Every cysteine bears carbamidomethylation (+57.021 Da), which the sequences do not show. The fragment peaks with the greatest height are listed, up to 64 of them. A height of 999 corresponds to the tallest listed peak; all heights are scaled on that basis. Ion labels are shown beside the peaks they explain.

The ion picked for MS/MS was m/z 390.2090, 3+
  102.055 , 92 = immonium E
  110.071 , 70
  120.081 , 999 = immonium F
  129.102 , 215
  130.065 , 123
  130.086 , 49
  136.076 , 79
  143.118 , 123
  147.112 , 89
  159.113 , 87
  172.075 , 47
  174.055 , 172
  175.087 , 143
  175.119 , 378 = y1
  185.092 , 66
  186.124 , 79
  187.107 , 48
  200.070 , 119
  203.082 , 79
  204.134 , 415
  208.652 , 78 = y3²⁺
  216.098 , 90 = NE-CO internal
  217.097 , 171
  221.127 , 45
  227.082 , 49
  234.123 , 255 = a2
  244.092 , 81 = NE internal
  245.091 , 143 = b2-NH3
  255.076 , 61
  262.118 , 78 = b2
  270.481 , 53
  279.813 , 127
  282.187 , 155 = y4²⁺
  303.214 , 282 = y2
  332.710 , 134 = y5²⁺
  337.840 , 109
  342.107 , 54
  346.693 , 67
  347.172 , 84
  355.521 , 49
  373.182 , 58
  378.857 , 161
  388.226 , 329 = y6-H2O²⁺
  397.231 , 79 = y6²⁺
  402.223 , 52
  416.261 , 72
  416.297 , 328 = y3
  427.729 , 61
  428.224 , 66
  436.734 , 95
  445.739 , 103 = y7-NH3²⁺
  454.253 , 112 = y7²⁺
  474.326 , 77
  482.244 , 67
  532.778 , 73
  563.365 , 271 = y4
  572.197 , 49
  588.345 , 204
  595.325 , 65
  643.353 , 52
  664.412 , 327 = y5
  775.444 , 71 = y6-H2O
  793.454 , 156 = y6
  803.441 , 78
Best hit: NFNETFLKR
ID confidence: 0.99
Other candidates: n/a
Mods: none | Error: +1.3 ppm | Backbone bonds with an ion: 7 of 8 | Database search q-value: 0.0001 | Observed mass: 1167.605 Da

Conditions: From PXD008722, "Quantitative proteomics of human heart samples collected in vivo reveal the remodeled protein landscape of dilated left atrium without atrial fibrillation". The sample analysed here came from Homo sapiens. Experimental condition: material: right atrium biopsy; clinical group: mitral valve regurgitation; fraction: 10. Enzymatic digestion was performed using trypsin. Fragmentation was carried out by HCD, with Q Exactive as the instrument.